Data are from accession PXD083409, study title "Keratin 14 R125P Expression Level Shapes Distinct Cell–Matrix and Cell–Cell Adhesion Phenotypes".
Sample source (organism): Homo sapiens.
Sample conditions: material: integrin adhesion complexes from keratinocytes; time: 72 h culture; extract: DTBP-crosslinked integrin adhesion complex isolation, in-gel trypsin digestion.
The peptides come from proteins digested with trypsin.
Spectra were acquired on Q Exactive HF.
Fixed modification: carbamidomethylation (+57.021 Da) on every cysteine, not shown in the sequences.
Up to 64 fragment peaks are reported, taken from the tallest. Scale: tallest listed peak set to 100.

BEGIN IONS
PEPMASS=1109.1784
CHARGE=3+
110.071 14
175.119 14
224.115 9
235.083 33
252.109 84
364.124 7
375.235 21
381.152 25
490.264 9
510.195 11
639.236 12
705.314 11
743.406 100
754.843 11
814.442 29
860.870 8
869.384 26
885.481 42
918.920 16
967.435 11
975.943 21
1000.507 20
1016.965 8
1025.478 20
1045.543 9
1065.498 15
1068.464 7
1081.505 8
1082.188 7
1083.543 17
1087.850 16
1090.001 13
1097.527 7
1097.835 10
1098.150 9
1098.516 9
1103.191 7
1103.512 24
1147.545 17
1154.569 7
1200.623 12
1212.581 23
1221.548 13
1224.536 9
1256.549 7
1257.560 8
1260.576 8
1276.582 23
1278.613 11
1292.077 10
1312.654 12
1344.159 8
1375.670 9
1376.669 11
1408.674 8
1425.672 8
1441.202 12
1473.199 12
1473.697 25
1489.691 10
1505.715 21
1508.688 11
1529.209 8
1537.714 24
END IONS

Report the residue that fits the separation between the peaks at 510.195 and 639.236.
Delta = 129.041; match: glutamate (E) (residue mass 129.043).

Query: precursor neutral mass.
The neutral mass is 3324.513 Da, from (m/z − 1.00728) × 3.

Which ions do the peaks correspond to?
175.119 -> y1+; 375.235 -> y3+; 490.264 -> y4+; 743.406 -> y7+; 814.442 -> y8+; 885.481 -> y9+; 1000.507 -> y10+; 1147.545 -> y11+; 1276.582 -> y12+; 1375.670 -> y13+; 1489.691 -> y14+; 1278.613 -> y25++; 1344.159 -> y26++; 1408.674 -> y27++; 1473.199 -> y28++; 1537.714 -> y29++; 252.109 -> b2+; 381.152 -> b3+; 510.195 -> b4+; 639.236 -> b5+; 1224.536 -> b10+; 705.314 -> b12++; 1508.688 -> b13+; 754.843 -> b13++; 869.384 -> b16++; 918.920 -> b17++; 975.943 -> b18++; 1025.478 -> b19++; 1090.001 -> b20++; 1256.549 -> b23++; 1292.077 -> b24++; 1083.543 -> y11-CH4SO+; 1212.581 -> y12-CH4SO+; 1376.669 -> y27-CH4SO++; 1441.202 -> y28-CH4SO++; 1505.715 -> y29-CH4SO++; 1529.209 -> y29-NH3++; 235.083 -> b2-NH3+; 364.124 -> b3-NH3+; 860.870 -> b16-NH3++; 967.435 -> b18-NH3++; 1016.965 -> b19-NH3++; 224.115 -> a2+; 1087.850 -> parent-CH4SO+++; 1103.191 -> parent-H2O+++; 1103.512 -> parent-NH3+++; 110.071 -> immonium H; 1473.697 -> y28++ iso1

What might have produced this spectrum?
NHEEEMNALRGQVGGDVNVEM[Oxidation]DAAPGVDLSR
Chance of being right: 99%

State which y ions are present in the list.
y1, y3, y4, y7, y8, y9, y10, y11, y12, y13, y14, y25, y26, y27, y28 and y29.

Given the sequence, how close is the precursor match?
Using the theoretical m/z of 1109.1772, one obtains an error of +1.0 ppm.

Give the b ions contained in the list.
b2, b3, b4, b5, b10, b12, b13, b16, b17, b18, b19, b20, b23 and b24.

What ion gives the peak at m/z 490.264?
mz=490.264; ion=y4+; description=the last 4 residues (DLSR), charge 1+